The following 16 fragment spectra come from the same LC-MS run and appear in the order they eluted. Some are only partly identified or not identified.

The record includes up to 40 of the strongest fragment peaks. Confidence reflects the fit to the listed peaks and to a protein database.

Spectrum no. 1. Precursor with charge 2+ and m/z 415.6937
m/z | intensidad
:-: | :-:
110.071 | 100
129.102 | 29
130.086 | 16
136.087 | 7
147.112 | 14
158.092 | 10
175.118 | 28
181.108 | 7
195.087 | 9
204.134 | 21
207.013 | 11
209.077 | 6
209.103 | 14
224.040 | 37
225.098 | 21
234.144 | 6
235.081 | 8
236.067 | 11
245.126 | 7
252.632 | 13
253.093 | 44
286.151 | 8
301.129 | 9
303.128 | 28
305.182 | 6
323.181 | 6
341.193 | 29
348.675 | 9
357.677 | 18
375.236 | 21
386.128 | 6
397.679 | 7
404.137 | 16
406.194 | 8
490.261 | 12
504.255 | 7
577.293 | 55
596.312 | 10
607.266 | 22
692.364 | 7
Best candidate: DHSDLSR via the M+1 peak (confidence 99%)
Molecular formula: C32H52N12O14
Cleavages seen: 5 of 6
Protein's organism: Homo sapiens
Marked peaks: 110.071 = imm. H, 577.293 = y5, 253.093 = b2, 175.118 = y1, 375.236 = y3, 225.098 = a2, 357.677 = y6++, 490.261 = y4, 158.092 = y1-NH3, 348.675 = y6-H2O++, 235.081 = b2-H2O, 245.126 = y2-NH3

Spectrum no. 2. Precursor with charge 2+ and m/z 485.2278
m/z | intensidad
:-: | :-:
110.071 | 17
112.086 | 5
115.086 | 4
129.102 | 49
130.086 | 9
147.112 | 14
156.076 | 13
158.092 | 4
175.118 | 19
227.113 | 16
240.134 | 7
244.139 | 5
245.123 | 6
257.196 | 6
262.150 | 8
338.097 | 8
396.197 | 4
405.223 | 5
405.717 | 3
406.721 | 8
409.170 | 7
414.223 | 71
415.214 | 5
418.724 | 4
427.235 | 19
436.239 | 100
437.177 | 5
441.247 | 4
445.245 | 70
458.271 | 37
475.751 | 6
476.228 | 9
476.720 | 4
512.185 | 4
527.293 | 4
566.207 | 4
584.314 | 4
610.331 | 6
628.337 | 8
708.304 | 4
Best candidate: SRTS[Phospho]PVSR (confidence 95%)
Molecular formula: C35H65N14O16P
Precursor mass error: -3.1 ppm
Cleavages seen: 4 of 7
Protein's organism: Homo sapiens
Marked peaks: 436.239 = parent-H3PO4++, 458.271 = y4, 175.118 = y1, 227.113 = b2-NH3, 262.150 = y2, 628.337 = y6-H3PO4, 610.331 = b6-H3PO4, 245.123 = y2-NH3, 244.139 = b2, 112.086 = imm. R-NH3, 158.092 = y1-NH3, 441.247 = y4-NH3, 527.293 = y5-H3PO4, 708.304 = b6, 512.185 = b4

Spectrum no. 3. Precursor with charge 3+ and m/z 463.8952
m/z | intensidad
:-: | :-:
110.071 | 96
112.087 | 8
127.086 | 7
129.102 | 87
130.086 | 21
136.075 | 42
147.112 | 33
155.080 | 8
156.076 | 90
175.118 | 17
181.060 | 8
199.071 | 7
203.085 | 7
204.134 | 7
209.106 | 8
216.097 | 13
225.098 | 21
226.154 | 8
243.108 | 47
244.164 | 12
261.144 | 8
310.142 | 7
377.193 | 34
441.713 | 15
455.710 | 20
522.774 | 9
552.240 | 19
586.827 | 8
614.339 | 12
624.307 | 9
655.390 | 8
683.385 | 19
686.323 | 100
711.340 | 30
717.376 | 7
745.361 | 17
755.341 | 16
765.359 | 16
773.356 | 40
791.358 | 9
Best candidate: KPNEGADGQW[Dioxidation]KK (confidence 25%)
Marked peaks: 129.102 = y1-H2O, 147.112 = y1, 130.086 = y1-NH3, 226.154 = b2

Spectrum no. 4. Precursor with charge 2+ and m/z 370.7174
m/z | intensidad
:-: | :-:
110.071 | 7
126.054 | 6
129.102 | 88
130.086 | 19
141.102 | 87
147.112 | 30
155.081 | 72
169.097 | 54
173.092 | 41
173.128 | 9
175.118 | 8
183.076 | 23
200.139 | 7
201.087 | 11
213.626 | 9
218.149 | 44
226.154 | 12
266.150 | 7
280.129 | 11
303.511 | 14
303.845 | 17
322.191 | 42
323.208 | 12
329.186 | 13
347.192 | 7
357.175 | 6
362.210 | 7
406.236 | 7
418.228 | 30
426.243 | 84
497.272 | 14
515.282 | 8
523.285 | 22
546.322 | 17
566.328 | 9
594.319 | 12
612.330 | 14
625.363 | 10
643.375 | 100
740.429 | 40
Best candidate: PPKAEAK (confidence 99%)
Molecular formula: C33H57N9O10
Precursor mass error: -3.5 ppm
Cleavages seen: 6 of 6
Protein's organism: Homo sapiens
Marked peaks: 643.375 = y6, 129.102 = y1-H2O, 218.149 = y2, 322.191 = y6++, 740.429 = parent, 418.228 = y4, 147.112 = y1, 523.285 = b5, 130.086 = y1-NH3, 546.322 = y5, 497.272 = int(PKAEA), 323.208 = b3, 594.319 = b6, 625.363 = y6-H2O, 566.328 = a6, 200.139 = y2-H2O, 347.192 = y3

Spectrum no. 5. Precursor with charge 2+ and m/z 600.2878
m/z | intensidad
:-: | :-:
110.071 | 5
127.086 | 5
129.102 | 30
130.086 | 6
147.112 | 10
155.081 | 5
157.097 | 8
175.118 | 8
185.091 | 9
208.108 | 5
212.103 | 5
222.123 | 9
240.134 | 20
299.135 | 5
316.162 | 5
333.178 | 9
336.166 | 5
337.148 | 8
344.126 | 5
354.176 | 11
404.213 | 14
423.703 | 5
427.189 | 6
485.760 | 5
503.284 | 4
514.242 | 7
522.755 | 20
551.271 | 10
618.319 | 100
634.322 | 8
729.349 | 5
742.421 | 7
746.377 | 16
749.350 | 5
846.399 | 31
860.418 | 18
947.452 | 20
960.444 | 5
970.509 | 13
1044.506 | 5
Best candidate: [Glu->pyro-Glu]-EKNPDMVAGEK (confidence 60%)
Marked peaks: 846.399 = y8, 129.102 = y1-H2O, 240.134 = b2, 404.213 = y4, 354.176 = b3, 147.112 = y1, 333.178 = y3, 222.123 = b2-H2O, 337.148 = b3-NH3, 634.322 = y6, 130.086 = y1-NH3, 423.703 = y8++, 344.126 = int(PDM), 960.444 = y9, 749.350 = y7, 336.166 = b3-H2O, 503.284 = y5

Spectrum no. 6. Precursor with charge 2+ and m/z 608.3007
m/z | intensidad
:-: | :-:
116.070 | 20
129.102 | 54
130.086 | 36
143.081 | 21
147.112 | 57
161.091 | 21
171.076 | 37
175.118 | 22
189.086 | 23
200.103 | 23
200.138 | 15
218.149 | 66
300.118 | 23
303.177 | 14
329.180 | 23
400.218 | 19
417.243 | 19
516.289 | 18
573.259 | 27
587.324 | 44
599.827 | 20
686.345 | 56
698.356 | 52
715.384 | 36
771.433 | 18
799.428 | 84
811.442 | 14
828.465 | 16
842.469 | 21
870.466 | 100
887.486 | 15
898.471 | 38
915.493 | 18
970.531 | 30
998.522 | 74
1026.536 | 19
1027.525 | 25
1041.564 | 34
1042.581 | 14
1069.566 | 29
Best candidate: not identified

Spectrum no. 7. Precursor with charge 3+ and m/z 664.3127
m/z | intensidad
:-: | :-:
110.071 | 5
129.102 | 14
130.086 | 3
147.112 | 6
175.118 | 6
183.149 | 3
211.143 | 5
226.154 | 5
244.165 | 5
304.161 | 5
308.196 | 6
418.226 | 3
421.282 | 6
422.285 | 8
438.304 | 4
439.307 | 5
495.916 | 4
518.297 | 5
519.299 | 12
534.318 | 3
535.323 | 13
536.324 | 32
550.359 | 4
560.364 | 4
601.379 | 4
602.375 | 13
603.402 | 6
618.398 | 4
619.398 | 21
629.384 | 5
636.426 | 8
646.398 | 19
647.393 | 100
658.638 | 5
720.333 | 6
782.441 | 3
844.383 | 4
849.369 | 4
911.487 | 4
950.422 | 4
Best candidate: KPLSLAGDEETEC[+71.0371]QSSPK via the M+1 peak (confidence 90%)
Protein's organism: Homo sapiens
Marked peaks: 129.102 = y1-H2O, 720.333 = y6, 147.112 = y1, 244.165 = y2, 226.154 = b2, 950.422 = y8, 849.369 = y7, 911.487 = b9, 782.441 = b8, 418.226 = y4, 130.086 = y1-NH3

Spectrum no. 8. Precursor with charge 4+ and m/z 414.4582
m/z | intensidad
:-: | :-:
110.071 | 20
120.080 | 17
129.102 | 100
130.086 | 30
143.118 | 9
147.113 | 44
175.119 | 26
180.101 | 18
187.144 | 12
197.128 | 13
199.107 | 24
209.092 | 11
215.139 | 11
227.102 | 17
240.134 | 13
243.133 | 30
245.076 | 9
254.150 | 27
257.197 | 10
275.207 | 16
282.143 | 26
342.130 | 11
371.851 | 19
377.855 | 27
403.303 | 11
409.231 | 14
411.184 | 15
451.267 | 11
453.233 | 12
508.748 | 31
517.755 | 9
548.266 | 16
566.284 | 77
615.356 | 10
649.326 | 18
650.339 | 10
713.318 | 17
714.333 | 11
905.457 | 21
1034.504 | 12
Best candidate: [Glu->pyro-Glu]-EGLELPEDEEEKKK (confidence 75%)
Marked peaks: 129.102 = y1-H2O, 566.284 = y9++, 147.113 = y1, 508.748 = y8-H2O++, 243.133 = int(LE), 130.086 = y1-NH3, 254.150 = a3, 377.855 = y9+++, 282.143 = b3, 199.107 = int(PE-CO), 905.457 = y7, 227.102 = int(PE), 275.207 = y2, 411.184 = b4, 453.233 = y7++, 1034.504 = y8, 215.139 = int(LE-CO), 209.092 = int(PE-H2O), 342.130 = int(PED), 403.303 = y3, 257.197 = y2-H2O, 245.076 = int(ED), 517.755 = y8++

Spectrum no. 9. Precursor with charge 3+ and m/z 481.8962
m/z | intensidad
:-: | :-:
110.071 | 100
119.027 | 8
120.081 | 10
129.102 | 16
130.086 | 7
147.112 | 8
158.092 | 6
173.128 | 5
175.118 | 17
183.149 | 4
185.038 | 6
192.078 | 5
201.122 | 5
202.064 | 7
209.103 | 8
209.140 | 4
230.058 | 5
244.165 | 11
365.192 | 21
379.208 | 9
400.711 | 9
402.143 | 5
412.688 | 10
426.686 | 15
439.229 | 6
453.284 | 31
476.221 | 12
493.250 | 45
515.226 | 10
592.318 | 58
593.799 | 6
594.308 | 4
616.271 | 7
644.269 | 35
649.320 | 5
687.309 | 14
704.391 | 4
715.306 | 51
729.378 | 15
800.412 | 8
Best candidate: M[Oxidation]QGS[Dehydrated]LEAHVNGFR (confidence 45%); M[Oxidation]QGSLE[Dehydrated]AHVNGFR (confidence 35%)
Too few site-determining ions to place the modification firmly.
Marked peaks for the leading candidate: 110.071 = imm. H, 592.318 = y5, 715.306 = b7, 493.250 = y4, 644.269 = b6, 365.192 = y6++, 175.118 = y1, 426.686 = b8++, 729.378 = y6, 687.309 = a7, 476.221 = b9++, 515.226 = b5, 120.081 = imm. F, 400.711 = y7++, 379.208 = y3, 800.412 = y7, 209.103 = int(AH), 616.271 = a6, 158.092 = y1-NH3, 402.143 = b4

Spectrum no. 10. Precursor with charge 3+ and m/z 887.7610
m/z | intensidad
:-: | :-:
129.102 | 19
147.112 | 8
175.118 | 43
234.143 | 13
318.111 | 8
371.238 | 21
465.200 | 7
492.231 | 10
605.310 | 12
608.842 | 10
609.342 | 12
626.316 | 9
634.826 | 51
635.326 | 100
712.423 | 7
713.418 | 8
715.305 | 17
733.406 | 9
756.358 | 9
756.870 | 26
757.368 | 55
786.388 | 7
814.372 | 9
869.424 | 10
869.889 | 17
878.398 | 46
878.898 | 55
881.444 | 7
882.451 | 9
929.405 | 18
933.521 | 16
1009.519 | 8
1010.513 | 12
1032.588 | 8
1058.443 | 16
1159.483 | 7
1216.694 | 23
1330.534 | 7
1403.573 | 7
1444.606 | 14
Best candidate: SRGGGEGNVDETGNNPSVSLKLEESK via the M+1 peak (confidence 99%)
Molecular formula: C107H178N34O45
Cleavages seen: 14 of 25
Protein's organism: Homo sapiens
Marked peaks: 1216.694 = y11, 129.102 = y1-H2O, 929.405 = b10, 715.305 = b8, 933.521 = y8, 1058.443 = b11, 1444.606 = b15, 234.143 = y2, 609.342 = y11++ isotope, 605.310 = y5, 608.842 = y11++, 492.231 = y4, 814.372 = b9, 733.406 = y6, 147.112 = y1, 1032.588 = y9, 1330.534 = b14, 465.200 = b10++, 1159.483 = b12

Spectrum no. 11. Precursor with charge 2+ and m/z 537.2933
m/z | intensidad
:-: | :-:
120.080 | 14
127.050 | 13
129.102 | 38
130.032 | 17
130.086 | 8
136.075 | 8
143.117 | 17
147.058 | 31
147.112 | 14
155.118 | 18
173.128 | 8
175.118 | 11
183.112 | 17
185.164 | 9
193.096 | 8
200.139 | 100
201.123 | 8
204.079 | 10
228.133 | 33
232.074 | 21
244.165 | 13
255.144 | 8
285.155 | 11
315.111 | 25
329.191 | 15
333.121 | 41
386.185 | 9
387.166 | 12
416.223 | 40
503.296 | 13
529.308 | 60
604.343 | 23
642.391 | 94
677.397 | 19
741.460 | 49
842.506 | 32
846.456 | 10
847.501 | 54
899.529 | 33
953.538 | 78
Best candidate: C[+71.0371]GTVLLSGPR (confidence 90%)
Protein's organism: Homo sapiens
Marked peaks: 642.391 = y6, 529.308 = y5, 741.460 = y7, 333.121 = b3, 416.223 = y4, 899.529 = y9, 842.506 = y8, 147.058 = a1, 315.111 = b3-H2O, 232.074 = b2, 183.112 = int(TV-H2O), 329.191 = y3, 175.118 = y1, 204.079 = a2, 173.128 = int(TV-CO), 201.123 = int(TV), 255.144 = y2-NH3

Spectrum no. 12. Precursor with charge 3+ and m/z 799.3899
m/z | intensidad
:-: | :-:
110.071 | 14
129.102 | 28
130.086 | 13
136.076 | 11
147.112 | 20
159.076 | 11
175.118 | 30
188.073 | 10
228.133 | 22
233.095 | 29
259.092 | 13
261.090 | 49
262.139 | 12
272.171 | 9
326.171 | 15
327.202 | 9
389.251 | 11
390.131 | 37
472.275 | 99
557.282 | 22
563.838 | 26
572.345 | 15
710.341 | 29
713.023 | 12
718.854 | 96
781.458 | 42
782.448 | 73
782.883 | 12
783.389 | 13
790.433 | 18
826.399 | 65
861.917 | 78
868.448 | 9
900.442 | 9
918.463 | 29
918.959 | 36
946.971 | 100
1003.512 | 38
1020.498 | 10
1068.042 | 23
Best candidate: MEELGLASQPPEGRPC[+71.0371]QPQTR via the M+1 peak (confidence 90%)
Protein's organism: Homo sapiens
Marked peaks: 946.971 = y17++, 718.854 = y12++, 861.917 = y15++, 826.399 = y14++, 261.090 = b2, 1003.512 = y18++, 390.131 = b3, 918.959 = y16++ isotope, 175.118 = y1, 233.095 = a2, 918.463 = y16++, 710.341 = y12-NH3++, 1068.042 = y19++, 557.282 = y9++, 783.389 = y13++ isotope, 259.092 = int(EE), 782.883 = y13++, 159.076 = int(AS), 900.442 = y7

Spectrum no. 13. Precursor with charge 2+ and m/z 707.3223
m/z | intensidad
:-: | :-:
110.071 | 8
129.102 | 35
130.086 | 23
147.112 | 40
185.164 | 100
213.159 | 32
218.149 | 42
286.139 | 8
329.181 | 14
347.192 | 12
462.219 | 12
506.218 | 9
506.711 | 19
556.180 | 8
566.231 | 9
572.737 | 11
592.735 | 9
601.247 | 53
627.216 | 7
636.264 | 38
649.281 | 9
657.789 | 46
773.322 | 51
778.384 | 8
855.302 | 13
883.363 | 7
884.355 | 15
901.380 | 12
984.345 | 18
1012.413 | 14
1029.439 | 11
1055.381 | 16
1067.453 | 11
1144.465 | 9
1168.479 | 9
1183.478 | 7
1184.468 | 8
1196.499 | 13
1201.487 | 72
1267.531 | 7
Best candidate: VLGDQQHC[+71.0371]DEAK (confidence 90%)
Protein's organism: Homo sapiens
Marked peaks: 185.164 = a2, 1201.487 = y10, 601.247 = y10++, 773.322 = y6, 657.789 = y11++, 218.149 = y2, 147.112 = y1, 636.264 = y5, 129.102 = y1-H2O, 213.159 = b2, 130.086 = y1-NH3, 506.711 = y8-NH3++, 884.355 = y7-NH3, 329.181 = y3-H2O, 1012.413 = y8-NH3, 1196.499 = b10, 901.380 = y7, 347.192 = y3, 462.219 = y4, 1029.439 = y8, 1067.453 = b9, 572.737 = y9++, 592.735 = y10-NH3++, 506.218 = y8-H2O++, 649.281 = y11-NH3++, 1144.465 = y9, 1184.468 = y10-NH3, 778.384 = b7, 110.071 = imm. H, 286.139 = int(LGD), 556.180 = int(HC[+71.0371]DE), 883.363 = y7-H2O, 1183.478 = y10-H2O, 1267.531 = b11

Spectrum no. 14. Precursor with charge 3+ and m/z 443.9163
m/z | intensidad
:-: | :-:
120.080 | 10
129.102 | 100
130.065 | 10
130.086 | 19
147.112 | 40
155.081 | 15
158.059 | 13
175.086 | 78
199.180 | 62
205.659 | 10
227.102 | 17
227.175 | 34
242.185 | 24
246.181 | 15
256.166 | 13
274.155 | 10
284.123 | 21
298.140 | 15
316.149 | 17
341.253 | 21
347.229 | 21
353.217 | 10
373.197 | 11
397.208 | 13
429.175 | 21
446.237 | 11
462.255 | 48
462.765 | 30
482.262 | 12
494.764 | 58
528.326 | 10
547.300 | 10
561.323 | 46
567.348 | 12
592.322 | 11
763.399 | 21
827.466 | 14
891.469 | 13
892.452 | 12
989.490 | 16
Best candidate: LKVPEW[Oxidation]VDTVK (confidence 90%)
Molecular formula: C62H100N14O18
Precursor mass error: -5.2 ppm
Cleavages seen: 8 of 10
Protein's organism: Homo sapiens
Marked peaks: 129.102 = y1-H2O, 462.255 = y4, 561.323 = y5, 147.112 = y1, 242.185 = b2, 347.229 = y3, 341.253 = b3, 429.175 = int(PEW[Oxidation]), 763.399 = y6, 130.086 = y1-NH3, 316.149 = int(VDT), 989.490 = y8, 246.181 = y2, 298.140 = int(VDT-H2O), 567.348 = b5, 592.322 = b10++, 373.197 = y6-H2O++

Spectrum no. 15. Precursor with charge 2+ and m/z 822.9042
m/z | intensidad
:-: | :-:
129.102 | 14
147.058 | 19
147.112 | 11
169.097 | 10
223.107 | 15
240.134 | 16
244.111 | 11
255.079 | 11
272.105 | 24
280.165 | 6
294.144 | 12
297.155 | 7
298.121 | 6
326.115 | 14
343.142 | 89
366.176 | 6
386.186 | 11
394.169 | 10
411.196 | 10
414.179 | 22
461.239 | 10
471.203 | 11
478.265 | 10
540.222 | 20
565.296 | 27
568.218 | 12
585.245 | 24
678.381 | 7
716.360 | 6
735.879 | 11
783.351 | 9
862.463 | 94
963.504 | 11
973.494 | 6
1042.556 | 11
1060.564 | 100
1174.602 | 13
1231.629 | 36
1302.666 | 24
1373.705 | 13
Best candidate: C[+71.0371]PAAGNPTPSISW[+31.9898]LK (confidence 40%)
Marked peaks: 1060.564 = y9, 862.463 = y7, 343.142 = b3, 1231.629 = y11, 565.296 = y4, 272.105 = b2, 585.245 = b6, 1302.666 = y12, 414.179 = b4, 147.058 = a1, 240.134 = int(PAA), 129.102 = y1-H2O, 1373.705 = y13, 1174.602 = y10, 568.218 = b6-NH3, 147.112 = y1, 471.203 = b5, 963.504 = y8, 386.186 = a4, 735.879 = y14++, 244.111 = a2, 1042.556 = y9-H2O, 411.196 = int(PAAGN), 169.097 = int(PA), 478.265 = y3, 461.239 = y3-NH3, 678.381 = y5, 297.155 = int(PAAG), 716.360 = int(PSISW[+31.9898]L)

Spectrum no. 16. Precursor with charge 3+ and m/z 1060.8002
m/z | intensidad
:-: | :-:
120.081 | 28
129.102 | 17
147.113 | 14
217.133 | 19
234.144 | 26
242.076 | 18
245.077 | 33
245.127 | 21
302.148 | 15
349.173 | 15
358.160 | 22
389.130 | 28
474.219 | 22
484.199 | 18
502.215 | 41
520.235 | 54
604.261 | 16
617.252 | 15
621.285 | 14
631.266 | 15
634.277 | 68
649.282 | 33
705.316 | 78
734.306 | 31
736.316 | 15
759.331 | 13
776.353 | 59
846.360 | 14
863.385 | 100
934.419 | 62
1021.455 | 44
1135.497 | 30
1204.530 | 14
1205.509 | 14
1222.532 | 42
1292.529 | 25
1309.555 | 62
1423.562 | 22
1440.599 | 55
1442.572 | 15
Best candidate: GSDELFSTC[+71.0371]VTNGPFIMSSNSASAANGNDSK via the M+1 peak (confidence 85%)
Protein's organism: Homo sapiens
Marked peaks: 863.385 = y9, 705.316 = y7, 634.277 = y6, 934.419 = y10, 1309.555 = y14, 776.353 = y8, 1440.599 = y15, 520.235 = y5, 1021.455 = y11, 1222.532 = y13, 502.215 = b5, 649.282 = b6, 245.077 = int(DE), 1135.497 = y12, 389.130 = b4, 120.081 = imm. F, 234.144 = y2, 1292.529 = y14-NH3, 1423.562 = y15-NH3, 474.219 = a5, 358.160 = int(DEL), 245.127 = int(PF), 217.133 = int(PF-CO), 484.199 = b5-H2O, 242.076 = b3-H2O, 129.102 = y1-H2O, 349.173 = y3, 617.252 = y6-NH3, 631.266 = b6-H2O, 302.148 = int(GPF), 736.316 = b7, 1205.509 = y13-NH3, 621.285 = a6, 846.360 = y9-NH3, 147.113 = y1, 1204.530 = y13-H2O, 759.331 = y8-NH3

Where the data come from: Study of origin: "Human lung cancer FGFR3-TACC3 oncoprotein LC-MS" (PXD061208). Organism(s): Homo sapiens. Enzyme used for proteolysis: trypsin. The peptide ions were fragmented by HCD; the mass spectrometer was Orbitrap Exploris 480.